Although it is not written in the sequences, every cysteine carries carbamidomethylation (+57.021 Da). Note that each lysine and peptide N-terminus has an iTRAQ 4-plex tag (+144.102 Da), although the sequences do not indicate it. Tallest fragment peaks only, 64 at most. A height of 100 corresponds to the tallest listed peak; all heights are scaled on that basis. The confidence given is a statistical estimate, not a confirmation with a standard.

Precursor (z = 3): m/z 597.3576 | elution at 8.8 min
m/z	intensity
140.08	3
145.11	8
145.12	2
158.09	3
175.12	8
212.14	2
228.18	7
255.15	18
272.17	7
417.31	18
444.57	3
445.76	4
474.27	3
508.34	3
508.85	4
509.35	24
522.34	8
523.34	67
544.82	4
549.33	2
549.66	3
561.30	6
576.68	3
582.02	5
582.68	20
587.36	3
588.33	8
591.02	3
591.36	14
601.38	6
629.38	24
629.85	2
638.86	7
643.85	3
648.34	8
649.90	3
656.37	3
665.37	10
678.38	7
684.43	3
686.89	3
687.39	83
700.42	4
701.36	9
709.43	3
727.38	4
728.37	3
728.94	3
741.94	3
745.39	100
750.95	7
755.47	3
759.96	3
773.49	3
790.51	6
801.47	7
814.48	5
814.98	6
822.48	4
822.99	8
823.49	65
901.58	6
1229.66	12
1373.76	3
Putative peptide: KPTSAKPSSTTPR
Confidence: very high
Elemental formula: C69[13C]9H136N21[15N]3O23
Calculated mass: 1789.0423 Da
Intensity explained: 63%
Bond coverage: 12 of 12
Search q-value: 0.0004
Taxon: Homo sapiens
Measured neutral mass: 1789.051 Da
Stretches of unproven order: none
Assignments:
m/z 145.11: tag ion
m/z 158.09: y1-NH3
m/z 175.12: y1
m/z 255.15: y2-NH3
m/z 272.17: y2
m/z 417.31: b1
m/z 474.27: y4
m/z 523.34: b6++
m/z 544.82: y9++
m/z 561.30: y5
m/z 588.33: y10++
m/z 591.36: precursor-H2O+++
m/z 629.38: PTSAK internal
m/z 629.85: y11-H2O++
m/z 638.86: y11++
m/z 648.34: y6
m/z 649.90: b9-H2O++
m/z 678.38: y12-H2O++
m/z 684.43: b4-H2O
m/z 687.39: y12++
m/z 700.42: b10-H2O++
m/z 709.43: b10++
m/z 727.38: y7-H2O
m/z 728.37: y7-NH3
m/z 745.39: y7
m/z 750.95: b11-H2O++
m/z 755.47: b5-H2O
m/z 759.96: b11++
m/z 773.49: b5
m/z 1373.76: y12

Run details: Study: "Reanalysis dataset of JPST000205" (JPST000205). Sample: Homo sapiens. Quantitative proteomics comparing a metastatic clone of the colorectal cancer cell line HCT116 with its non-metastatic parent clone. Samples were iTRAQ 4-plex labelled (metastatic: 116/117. Conditions of this sample: strain: HCT116; material: cells; health: colorectal cancer; itraq mix: metastatic clone (116, 117) vs non-metastatic parent clone (114, 115). Protein digestion was performed with trypsin. The mass spectrometer was LTQ Orbitrap Velos.